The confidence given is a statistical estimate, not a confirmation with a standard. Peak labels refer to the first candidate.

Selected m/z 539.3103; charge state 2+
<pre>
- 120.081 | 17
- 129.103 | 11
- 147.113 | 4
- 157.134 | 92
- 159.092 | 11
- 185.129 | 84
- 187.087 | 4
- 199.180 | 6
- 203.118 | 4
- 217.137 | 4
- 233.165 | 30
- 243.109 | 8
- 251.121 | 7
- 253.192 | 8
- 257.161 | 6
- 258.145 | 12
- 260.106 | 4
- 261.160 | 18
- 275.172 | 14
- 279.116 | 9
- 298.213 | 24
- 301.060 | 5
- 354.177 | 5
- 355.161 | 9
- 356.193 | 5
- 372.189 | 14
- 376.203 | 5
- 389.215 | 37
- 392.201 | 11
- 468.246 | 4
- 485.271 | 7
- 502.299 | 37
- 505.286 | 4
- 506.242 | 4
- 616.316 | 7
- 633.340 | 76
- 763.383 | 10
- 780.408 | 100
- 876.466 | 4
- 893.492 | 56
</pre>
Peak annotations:
m/z 120.081: immonium F
m/z 129.103: y1-H2O
m/z 147.113: y1
m/z 157.134: a2
m/z 185.129: b2
m/z 233.165: LF-CO internal
m/z 243.109: NQ internal
m/z 251.121: FM-CO internal
m/z 257.161: y2-H2O
m/z 258.145: y2-NH3
m/z 261.160: LF internal
m/z 275.172: y2
m/z 279.116: FM internal
m/z 298.213: b3
m/z 356.193: LNQ internal
m/z 372.189: y3-NH3
m/z 389.215: y3
m/z 392.201: LFM internal
m/z 485.271: y4-NH3
m/z 502.299: y4
m/z 505.286: LLFM internal
m/z 506.242: FMLN internal
m/z 616.316: y5-NH3
m/z 633.340: y5
m/z 763.383: y6-NH3
m/z 780.408: y6
m/z 876.466: y7-NH3
m/z 893.492: y7
Ranked matches: {"ALLFMLNQK": 0.99}
Modified residues: none; Molecular formula: C50H84N12O12S; Calculated mass: 1076.6052 Da; Precursor mass error: +0.8 ppm; Share of listed intensity explained: 91%; Cleavages seen: 7 of 8; From protein: Plasmalemma vesicle-associated protein (PLVAP, Q9BX97); Location: 156-164; Neutral mass: 1076.606 Da; Residues the ladder does not order: A1-L2

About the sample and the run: The sample comes from Homo sapiens. Frag. method: HCD.